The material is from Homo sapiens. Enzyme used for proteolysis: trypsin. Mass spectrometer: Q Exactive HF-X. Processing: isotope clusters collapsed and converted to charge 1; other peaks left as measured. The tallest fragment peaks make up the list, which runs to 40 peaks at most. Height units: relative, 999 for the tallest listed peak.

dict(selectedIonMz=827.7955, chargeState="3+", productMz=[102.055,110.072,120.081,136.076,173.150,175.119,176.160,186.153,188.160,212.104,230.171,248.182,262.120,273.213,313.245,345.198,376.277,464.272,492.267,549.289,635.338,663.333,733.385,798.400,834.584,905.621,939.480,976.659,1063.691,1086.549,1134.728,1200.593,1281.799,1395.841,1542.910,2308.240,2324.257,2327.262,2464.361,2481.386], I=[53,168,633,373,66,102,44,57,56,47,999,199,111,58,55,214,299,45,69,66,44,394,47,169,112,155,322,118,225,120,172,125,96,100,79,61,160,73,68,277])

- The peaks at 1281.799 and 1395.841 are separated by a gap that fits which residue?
  With a residue mass of 114.043, asparagine (N) matches the gap of 114.042.

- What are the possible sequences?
  (+229.16)-DFGNYLFNFASAATK(+229.16)K(+229.16)
Confidence: firm, 99%

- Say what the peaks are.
  120.081 = F immonium, 136.076 = Y immonium, 230.171 = tag ion, 262.120 = int(FN), 345.198 = b1, 376.277 = y1, 464.272 = a2, 492.267 = b2, 549.289 = b3, 635.338 = a4, 663.333 = b4, 834.584 = y3, 905.621 = y4, 939.480 = b6, 976.659 = y5, 1063.691 = y6, 1086.549 = b7, 1134.728 = y7, 1200.593 = b8, 1281.799 = y8, 1395.841 = y9, 1542.910 = y10, 2481.386 = precursor

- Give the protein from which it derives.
  Synapse-associated protein 1 (SYAP1, Q96A49), residues 56 to 71.